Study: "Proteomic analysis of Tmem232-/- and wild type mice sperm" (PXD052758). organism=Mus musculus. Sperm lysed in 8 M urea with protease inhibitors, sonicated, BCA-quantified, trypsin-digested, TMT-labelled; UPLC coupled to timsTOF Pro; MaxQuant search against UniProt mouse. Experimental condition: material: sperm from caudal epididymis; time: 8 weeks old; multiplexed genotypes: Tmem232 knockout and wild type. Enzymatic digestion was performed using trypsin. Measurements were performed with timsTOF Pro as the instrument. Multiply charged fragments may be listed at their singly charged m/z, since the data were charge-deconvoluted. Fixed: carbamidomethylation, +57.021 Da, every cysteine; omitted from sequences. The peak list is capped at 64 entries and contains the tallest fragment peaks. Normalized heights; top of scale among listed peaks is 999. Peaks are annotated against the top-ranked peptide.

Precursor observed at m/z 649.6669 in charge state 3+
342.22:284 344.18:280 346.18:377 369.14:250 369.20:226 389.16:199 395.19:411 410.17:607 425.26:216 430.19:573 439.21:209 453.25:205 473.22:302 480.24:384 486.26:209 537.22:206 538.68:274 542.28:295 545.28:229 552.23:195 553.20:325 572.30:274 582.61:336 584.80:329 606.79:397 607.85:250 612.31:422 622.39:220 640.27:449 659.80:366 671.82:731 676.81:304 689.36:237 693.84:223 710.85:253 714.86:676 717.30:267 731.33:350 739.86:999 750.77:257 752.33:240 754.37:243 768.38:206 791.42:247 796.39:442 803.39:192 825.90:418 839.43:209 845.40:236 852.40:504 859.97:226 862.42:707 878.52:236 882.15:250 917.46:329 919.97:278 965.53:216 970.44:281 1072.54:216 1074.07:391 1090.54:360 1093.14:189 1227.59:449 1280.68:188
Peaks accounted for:
425.26,y3
862.42,y7
1090.54,y9
1227.59,y10
739.86,y12²⁺
796.39,y13²⁺
917.46,y15²⁺
845.40,y7-NH3
1072.54,y9-H2O
731.33,y12-NH3²⁺
852.40,y14-NH3²⁺
What it could be:
1) LIELHNHDLGENHHLR 0.80
Neutral mass: 1945.979 Da